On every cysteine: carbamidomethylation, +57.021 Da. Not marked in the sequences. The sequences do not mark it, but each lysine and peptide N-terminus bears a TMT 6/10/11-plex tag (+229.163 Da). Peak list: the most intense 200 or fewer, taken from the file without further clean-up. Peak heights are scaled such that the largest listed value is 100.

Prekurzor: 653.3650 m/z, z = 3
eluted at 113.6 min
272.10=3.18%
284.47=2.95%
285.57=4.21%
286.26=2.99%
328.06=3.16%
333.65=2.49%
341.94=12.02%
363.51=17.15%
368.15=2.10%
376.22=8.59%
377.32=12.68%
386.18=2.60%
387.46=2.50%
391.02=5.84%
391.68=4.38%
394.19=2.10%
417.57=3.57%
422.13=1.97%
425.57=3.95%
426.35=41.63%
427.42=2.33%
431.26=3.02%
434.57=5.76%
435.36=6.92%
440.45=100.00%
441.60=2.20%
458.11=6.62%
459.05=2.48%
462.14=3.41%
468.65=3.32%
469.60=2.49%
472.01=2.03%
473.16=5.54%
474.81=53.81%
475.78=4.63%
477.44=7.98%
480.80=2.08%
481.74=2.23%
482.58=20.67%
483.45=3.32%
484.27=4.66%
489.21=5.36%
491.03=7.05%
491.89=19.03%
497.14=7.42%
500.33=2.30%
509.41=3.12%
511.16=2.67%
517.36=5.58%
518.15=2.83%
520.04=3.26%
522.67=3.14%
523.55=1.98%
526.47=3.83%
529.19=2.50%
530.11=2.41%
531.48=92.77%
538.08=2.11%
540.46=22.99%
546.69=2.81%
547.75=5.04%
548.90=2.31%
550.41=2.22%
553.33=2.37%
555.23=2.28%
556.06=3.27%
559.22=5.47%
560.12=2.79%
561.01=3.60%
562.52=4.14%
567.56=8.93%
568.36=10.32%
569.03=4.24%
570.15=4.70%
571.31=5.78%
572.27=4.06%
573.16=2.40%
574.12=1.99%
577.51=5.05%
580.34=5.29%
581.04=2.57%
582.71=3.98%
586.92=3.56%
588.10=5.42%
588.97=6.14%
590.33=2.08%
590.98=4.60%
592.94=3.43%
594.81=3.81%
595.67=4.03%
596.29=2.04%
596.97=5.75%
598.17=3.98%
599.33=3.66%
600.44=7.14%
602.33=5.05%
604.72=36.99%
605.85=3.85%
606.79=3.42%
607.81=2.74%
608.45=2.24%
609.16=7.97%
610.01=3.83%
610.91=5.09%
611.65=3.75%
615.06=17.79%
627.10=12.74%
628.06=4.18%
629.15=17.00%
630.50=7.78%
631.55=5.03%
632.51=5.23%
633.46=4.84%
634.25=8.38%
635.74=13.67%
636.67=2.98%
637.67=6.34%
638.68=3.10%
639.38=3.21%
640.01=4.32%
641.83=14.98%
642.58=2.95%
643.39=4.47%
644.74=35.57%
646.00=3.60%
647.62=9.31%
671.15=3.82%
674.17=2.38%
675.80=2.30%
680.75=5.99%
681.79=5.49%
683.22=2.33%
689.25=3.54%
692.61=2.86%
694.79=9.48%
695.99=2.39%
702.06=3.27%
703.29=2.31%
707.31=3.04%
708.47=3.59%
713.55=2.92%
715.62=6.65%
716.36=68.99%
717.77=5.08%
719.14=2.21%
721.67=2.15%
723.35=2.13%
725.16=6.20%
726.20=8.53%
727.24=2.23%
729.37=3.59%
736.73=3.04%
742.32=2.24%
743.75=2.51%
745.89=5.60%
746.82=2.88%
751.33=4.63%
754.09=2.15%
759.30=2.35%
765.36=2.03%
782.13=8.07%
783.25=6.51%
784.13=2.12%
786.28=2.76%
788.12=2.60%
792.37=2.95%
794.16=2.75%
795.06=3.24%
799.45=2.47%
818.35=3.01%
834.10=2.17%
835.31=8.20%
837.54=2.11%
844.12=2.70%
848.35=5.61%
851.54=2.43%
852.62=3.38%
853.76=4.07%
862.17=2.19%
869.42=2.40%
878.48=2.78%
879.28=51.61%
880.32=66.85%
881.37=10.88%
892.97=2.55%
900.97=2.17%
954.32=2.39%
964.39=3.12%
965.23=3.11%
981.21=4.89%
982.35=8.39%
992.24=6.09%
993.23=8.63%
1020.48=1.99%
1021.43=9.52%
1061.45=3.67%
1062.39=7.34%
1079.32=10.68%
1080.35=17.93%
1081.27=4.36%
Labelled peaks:
440.45	y9++
879.28	y9
363.51	y7++
568.36	b3-H2O or b9-H3PO4++
694.79	b11++
647.62	p-H2O+++
799.45	b5
Leading candidate: RLSNVS(ph)LPGPGLSVPR
Confidence: high, 90%
Other candidates: none in contention
PTMs: phosphorylation on S6
Chemical formula: C80[13C]4H146N24[15N]O26P
Error: +1.0 ppm
Cleavages seen: 4 of 15
Protein match: Serine/threonine-protein kinase D3 (Prkd3, Q8K1Y2)
Species: Mus musculus
Neutral mass: 1957.073 Da
Order not fixed by the main ion series: R1-V5, S6-L7, P8-G9, P10-G11, L12-R16

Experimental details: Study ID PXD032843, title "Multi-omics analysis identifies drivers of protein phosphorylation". Source organism: Mus musculus. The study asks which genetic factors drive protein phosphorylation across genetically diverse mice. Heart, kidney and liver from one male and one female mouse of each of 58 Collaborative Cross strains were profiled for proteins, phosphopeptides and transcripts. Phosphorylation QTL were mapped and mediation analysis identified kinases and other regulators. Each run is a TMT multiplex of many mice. Recorded for this sample: strain: Collaborative Cross strains (mixed in multiplex); material: liver; treatment: fasted 6 hours; extract: Fe-NTA phosphopeptide enrichment; multiplexed samples: male and female mice of 58 Collaborative Cross strains plus pooled reference. Digestion: trypsin. The data were collected using CID fragmentation. Fragment masses are of low resolution, good to about 0.5 m/z.